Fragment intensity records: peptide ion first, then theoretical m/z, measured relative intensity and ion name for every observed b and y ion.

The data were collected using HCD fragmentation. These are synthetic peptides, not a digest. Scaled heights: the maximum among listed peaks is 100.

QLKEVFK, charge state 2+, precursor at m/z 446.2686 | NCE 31
147.1128 (100.0%) <y1>
242.1499 (5.0%) <b2>
294.1812 (62.0%) <y2>
325.6972 (9.0%) <y5++>
370.2449 (2.0%) <b3>
373.2158 (4.0%) <b6++>
382.2393 (5.0%) <y6++>
393.2496 (30.0%) <y3>
499.2875 (6.0%) <b4>
522.2922 (40.0%) <y4>
598.3559 (7.0%) <b5>
650.3872 (62.0%) <y5>
745.4243 (12.0%) <b6>
763.4713 (12.0%) <y6>

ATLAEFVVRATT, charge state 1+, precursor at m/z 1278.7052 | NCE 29
357.2133 (10.0%) <b4>
448.2514 (12.0%) <y4>
486.2558 (17.0%) <b5>
633.3243 (30.0%) <b6>
646.3882 (6.0%) <y6>
732.3926 (46.0%) <b7>
793.4567 (100.0%) <y7>
831.4611 (16.0%) <b8>
987.5622 (68.0%) <b9>
993.5364 (7.0%) <y9>
1058.5994 (12.0%) <b10>
1159.6470 (48.0%) <b11>

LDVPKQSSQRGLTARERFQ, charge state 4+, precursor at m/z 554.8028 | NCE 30
147.0764 (19.2%) <y1>
229.1183 (19.2%) <b2>
328.1867 (1.0%) <b3>
512.6061 (2.0%) <y13+++>
539.2936 (2.0%) <y9++>
555.2923 (29.3%) <y14+++>
597.9906 (12.1%) <y15+++>
630.3416 (100.0%) <y16+++>
663.3643 (18.2%) <y17+++>
681.3735 (2.0%) <y11++>
701.7067 (16.2%) <y18+++>
832.4348 (2.0%) <y14++>

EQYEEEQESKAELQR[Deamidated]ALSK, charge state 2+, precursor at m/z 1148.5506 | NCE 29
147.1128 (6.0%) <y1>
234.1448 (39.0%) <y2>
258.1085 (43.0%) <b2>
347.2289 (37.0%) <y3>
418.2660 (100.0%) <y4>
421.1718 (16.0%) <b3>
550.2144 (13.0%) <b4>
575.3511 (19.0%) <y5>
679.2570 (16.0%) <b5>
703.4097 (16.0%) <y6>
808.2996 (16.0%) <b6>
816.4938 (16.0%) <y7>
936.3582 (10.0%) <b7>
938.4683 (6.0%) <y16++>
975.4398 (4.0%) <b16++>
1016.5735 (25.0%) <y9>
1020.0000 (6.0%) <y17++>
1065.4008 (13.0%) <b8>
1231.7004 (18.0%) <y11>
1351.5648 (10.0%) <b11>
1360.7430 (11.0%) <y12>
1480.6074 (12.0%) <b12>
1488.8016 (5.0%) <y13>
1593.6915 (5.0%) <b13>

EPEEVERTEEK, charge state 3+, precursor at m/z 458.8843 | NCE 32
147.1128 (47.5%) <y1>
227.1026 (4.9%) <b2>
276.1554 (45.9%) <y2>
331.6770 (21.3%) <y5++>
356.1452 (3.3%) <b3>
396.1983 (63.9%) <y6++>
405.1980 (3.3%) <y3>
445.7325 (100.0%) <y7++>
485.7274 (3.3%) <b8++>
506.2457 (8.2%) <y4>
510.2538 (83.6%) <y8++>
550.2487 (3.3%) <b9++>
574.7751 (96.7%) <y9++>
623.3015 (9.8%) <y10++>
662.3468 (13.1%) <y5>
791.3893 (22.9%) <y6>
890.4578 (16.4%) <y7>
1019.5004 (4.9%) <y8>

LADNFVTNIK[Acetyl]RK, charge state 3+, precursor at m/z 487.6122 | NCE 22
185.1284 (13.0%) <b2>
300.1554 (2.0%) <b3>
401.2507 (2.0%) <y6++>
450.7849 (5.0%) <y7++>
524.3191 (5.0%) <y8++>
581.3406 (10.0%) <y9++>
638.8541 (100.0%) <y10++>
674.3726 (72.0%) <y11++>
801.4941 (1.0%) <y6>

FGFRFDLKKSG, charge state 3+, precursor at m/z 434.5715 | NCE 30
163.0713 (5.0%) <y2>
205.0972 (8.0%) <b2>
266.6763 (46.0%) <y5++>
291.1663 (28.0%) <y3>
385.6847 (1.0%) <b6++>
419.2613 (16.0%) <y4>
475.7745 (2.0%) <y8++>
508.2667 (3.0%) <b4>
532.3453 (6.0%) <y5>
549.3087 (24.0%) <y9++>
570.3217 (2.0%) <b9++>
577.8195 (100.0%) <y10++>
647.3723 (1.0%) <y6>
770.3621 (26.0%) <b6>
1011.5411 (2.0%) <b8>

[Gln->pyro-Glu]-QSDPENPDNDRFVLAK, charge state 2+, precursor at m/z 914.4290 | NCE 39
147.1128 (43.0%) <y1>
199.0713 (3.0%) <b2>
218.1499 (53.0%) <y2>
314.0983 (7.0%) <b3>
331.2340 (22.0%) <y3>
411.1510 (44.0%) <b4>
430.3024 (5.0%) <y4>
540.1936 (10.0%) <b5>
577.3708 (4.0%) <y5>
587.8144 (15.0%) <y10++>
644.8359 (3.0%) <y11++>
654.2366 (3.0%) <b6>
733.4719 (34.0%) <y6>
757.8835 (4.0%) <y13++>
848.4988 (6.0%) <y7>
962.5418 (42.0%) <y8>
1077.5687 (13.0%) <y9>
1174.6215 (100.0%) <y10>
1251.4873 (6.0%) <b11>
1288.6644 (22.0%) <y11>
1398.5557 (9.0%) <b12>
1417.7070 (7.0%) <y12>
1497.6240 (5.0%) <b13>
1610.7081 (2.0%) <b14>

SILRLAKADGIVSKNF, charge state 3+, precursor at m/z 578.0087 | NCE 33
166.0863 (61.0%) <y1>
201.1234 (49.0%) <b2>
235.6579 (1.0%) <b4++>
280.1292 (61.0%) <y2>
297.6659 (2.0%) <y5++>
314.2074 (4.0%) <b3>
391.7660 (5.0%) <b7++>
408.2242 (28.0%) <y3>
427.2845 (81.0%) <b8++>
470.3085 (29.0%) <b4>
484.7980 (100.0%) <b9++>
495.2562 (47.0%) <y4>
513.3087 (17.0%) <b10++>
539.7982 (3.0%) <y10++>
569.8508 (24.0%) <b11++>
575.3168 (1.0%) <y11++>
583.3926 (30.0%) <b5>
594.3246 (54.0%) <y5>
619.3850 (24.0%) <b12++>
631.8588 (2.0%) <y12++>
654.4297 (94.0%) <b6>
662.9010 (18.0%) <b13++>
707.4086 (5.0%) <y6>
709.9094 (3.0%) <y13++>
726.9485 (59.0%) <b14++>
764.4301 (17.0%) <y7>
766.4514 (11.0%) <y14++>
782.5247 (49.0%) <b7>
783.9699 (10.0%) <b15++>
853.5618 (11.0%) <b8>
879.4570 (9.0%) <y8>
950.4942 (5.0%) <y9>
968.5887 (16.0%) <b9>
1025.6102 (8.0%) <b10>
1138.6942 (9.0%) <b11>
1237.7627 (10.0%) <b12>
1324.7947 (3.0%) <b13>

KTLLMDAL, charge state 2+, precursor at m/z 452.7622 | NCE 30
132.1019 (100.0%) <y1>
203.1390 (37.0%) <y2>
230.1499 (6.0%) <b2>
294.1829 (2.0%) <b5++>
318.1660 (7.0%) <y3>
343.2340 (11.0%) <b3>
351.6964 (4.0%) <b6++>
449.2065 (5.0%) <y4>
456.3181 (37.0%) <b4>
562.2905 (1.0%) <y5>
587.3585 (29.0%) <b5>
702.3855 (87.0%) <b6>
773.4226 (69.0%) <b7>

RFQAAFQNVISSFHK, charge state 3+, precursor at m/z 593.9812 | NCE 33
147.1128 (7.0%) <y1>
216.6213 (2.0%) <b3++>
252.1399 (4.0%) <b4++>
284.1717 (25.0%) <y2>
287.6584 (9.0%) <b5++>
303.1557 (3.0%) <y5++>
304.1768 (2.0%) <b2>
359.6978 (3.0%) <y6++>
361.1927 (8.0%) <b6++>
409.2320 (2.0%) <y7++>
425.2219 (6.0%) <b7++>
431.2401 (5.0%) <y3>
432.2354 (10.0%) <b3>
466.2534 (1.0%) <y8++>
482.2434 (13.0%) <b8++>
503.2725 (25.0%) <b4>
518.2722 (12.0%) <y4>
531.7776 (12.0%) <b9++>
574.3096 (100.0%) <b5>
605.3042 (60.0%) <y5>
674.8541 (1.0%) <y12++>
675.3517 (1.0%) <b12++>
718.3882 (76.0%) <y6>
721.3780 (54.0%) <b6>
817.4567 (14.0%) <y7>
849.4366 (31.0%) <b7>
931.4996 (20.0%) <y8>
963.4796 (43.0%) <b8>
1059.5582 (2.0%) <y9>
1062.5480 (9.0%) <b9>

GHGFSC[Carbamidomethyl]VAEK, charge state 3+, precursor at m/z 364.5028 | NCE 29
147.1128 (95.0%) <y1>
195.0876 (42.0%) <b2>
243.6084 (5.0%) <b5++>
252.1091 (35.0%) <b3>
276.1554 (45.0%) <y2>
347.1925 (100.0%) <y3>
399.1775 (28.0%) <b4>
446.2609 (45.0%) <y4>
486.2096 (19.0%) <b5>
646.2402 (37.0%) <b6>

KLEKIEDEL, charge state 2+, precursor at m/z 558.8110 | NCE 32
132.1019 (76.6%) <y1>
242.1863 (17.0%) <b2>
261.1445 (12.8%) <y2>
371.2289 (91.5%) <b3>
376.1714 (10.6%) <y3>
428.7424 (51.1%) <b7++>
493.2637 (55.3%) <b8++>
499.3239 (27.7%) <b4>
505.2140 (6.4%) <y4>
612.4079 (27.7%) <b5>
618.2981 (10.6%) <y5>
741.4505 (53.2%) <b6>
746.3931 (34.1%) <y6>
856.4775 (68.1%) <b7>
875.4357 (100.0%) <y7>
985.5201 (66.0%) <b8>
988.5197 (78.8%) <y8>

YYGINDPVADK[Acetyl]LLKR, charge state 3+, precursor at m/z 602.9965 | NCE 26
175.1190 (2.0%) <y1>
327.1339 (9.0%) <b2>
384.1554 (6.0%) <b3>
541.3400 (23.0%) <y9++>
598.8535 (5.0%) <y10++>
655.8750 (22.0%) <y11++>
699.4875 (3.0%) <y5>
712.4170 (5.0%) <y12++>
740.9277 (100.0%) <y13++>
814.5145 (2.0%) <y6>
822.4594 (18.0%) <y14++>
885.5516 (3.0%) <y7>
984.6201 (1.0%) <y8>
1081.6729 (7.0%) <y9>
1196.6997 (1.0%) <y10>